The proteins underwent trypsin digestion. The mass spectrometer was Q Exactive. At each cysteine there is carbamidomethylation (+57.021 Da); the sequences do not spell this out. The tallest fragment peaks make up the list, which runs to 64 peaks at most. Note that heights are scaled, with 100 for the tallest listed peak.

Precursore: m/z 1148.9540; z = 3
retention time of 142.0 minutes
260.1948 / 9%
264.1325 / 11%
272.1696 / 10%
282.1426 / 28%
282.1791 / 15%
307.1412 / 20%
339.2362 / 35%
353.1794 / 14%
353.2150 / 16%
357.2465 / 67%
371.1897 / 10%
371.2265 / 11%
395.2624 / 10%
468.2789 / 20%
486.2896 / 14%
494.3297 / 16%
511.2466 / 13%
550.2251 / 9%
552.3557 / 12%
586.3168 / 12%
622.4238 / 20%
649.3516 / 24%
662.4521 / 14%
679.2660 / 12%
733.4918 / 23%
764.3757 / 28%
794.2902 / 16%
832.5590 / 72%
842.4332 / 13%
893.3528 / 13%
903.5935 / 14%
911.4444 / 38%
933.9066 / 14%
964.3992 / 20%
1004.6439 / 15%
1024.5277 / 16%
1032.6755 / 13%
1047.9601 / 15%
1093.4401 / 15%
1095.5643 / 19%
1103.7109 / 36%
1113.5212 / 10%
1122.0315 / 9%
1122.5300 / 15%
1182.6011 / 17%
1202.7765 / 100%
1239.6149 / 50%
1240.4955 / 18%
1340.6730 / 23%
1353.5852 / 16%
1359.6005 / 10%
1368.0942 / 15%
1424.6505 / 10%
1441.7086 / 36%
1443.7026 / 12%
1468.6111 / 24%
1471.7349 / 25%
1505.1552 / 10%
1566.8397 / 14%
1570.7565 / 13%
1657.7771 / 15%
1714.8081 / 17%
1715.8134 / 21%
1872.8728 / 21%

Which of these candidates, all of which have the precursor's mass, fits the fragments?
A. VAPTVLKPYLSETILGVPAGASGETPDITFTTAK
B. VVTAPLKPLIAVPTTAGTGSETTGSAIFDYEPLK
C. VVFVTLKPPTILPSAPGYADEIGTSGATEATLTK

VVTAPLKPLIAVPTTAGTGSETTGSAIFDYEPLK, option B. How many b and y ions does each candidate match? 1 for A, 23 for B and 0 for C.

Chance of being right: 99%
Assigned peaks:
  1202.7765 b12
  357.2465 y3
  1239.6149 y11
  911.4444 y7
  1441.7086 y13
  1103.7109 b11
  339.2362 y3-H2O
  764.3757 y6
  649.3516 y5
  1340.6730 y12
  1715.8134 y16 isotope
  1872.8728 y18
  468.2789 b5
  1095.5643 y9
  1182.6011 y10
  1714.8081 y16
  494.3297 internal PLIAV
  353.2150 b4-H2O
  1024.5277 y8
  1657.7771 y15
  1122.5300 y22++ isotope
  282.1791 b3-H2O
  486.2896 y4
  662.4521 internal PLKPLI
  1570.7565 y14
  1032.6755 b10
  552.3557 b11++
  371.2265 b4
  395.2624 internal PLIA
  371.1897 internal PTTA
  1113.5212 y22-NH3++
  1122.0315 y22++
  260.1948 y2